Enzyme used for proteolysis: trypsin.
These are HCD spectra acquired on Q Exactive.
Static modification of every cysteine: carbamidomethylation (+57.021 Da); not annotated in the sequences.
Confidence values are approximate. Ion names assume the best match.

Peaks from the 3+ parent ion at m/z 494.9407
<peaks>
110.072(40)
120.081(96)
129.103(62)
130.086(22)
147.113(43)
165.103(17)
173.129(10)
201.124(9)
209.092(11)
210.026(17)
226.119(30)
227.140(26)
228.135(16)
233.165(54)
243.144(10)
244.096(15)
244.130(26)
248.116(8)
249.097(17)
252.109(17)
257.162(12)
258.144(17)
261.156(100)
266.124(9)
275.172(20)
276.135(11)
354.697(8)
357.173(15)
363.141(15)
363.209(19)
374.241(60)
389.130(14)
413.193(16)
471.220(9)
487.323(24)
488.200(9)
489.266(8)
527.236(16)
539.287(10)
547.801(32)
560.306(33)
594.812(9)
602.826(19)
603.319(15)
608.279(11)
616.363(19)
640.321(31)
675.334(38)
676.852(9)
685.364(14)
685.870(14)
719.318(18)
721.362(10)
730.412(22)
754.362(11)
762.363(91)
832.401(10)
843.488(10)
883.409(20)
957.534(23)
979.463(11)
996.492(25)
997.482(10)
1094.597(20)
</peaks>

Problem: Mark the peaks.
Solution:
147.113	y1
374.241	y3
487.323	y4
616.363	y5
730.412	y6
843.488	y7
957.534	y8
1094.597	y9
547.801	y9^2
685.364	y11^2
261.156	b2
640.321	b5
996.492	b8
129.103	y1-H2O
130.086	y1-NH3
244.130	y2-NH3
539.287	y9-NH3^2
676.852	y11-NH3^2
243.144	b2-H2O
979.463	b8-NH3
602.826	b10-H2O^2
603.319	b10-NH3^2
233.165	a2
489.266	parent-NH3^3
228.135	int NL
252.109	int HN
266.124	int QH
276.135	int FQ
357.173	int LNE
413.193	int FQH
471.220	int NLNE
527.236	int FQHN
110.072	imm. H
120.081	imm. F
685.870	y11^2 M+1

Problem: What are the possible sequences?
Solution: IFQHNLNEIINK
Match confidence: 0.99

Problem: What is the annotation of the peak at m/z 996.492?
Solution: The ion observed at m/z 996.492 is b8. It represents the first 8 residues (IFQHNLNE), charge 1+.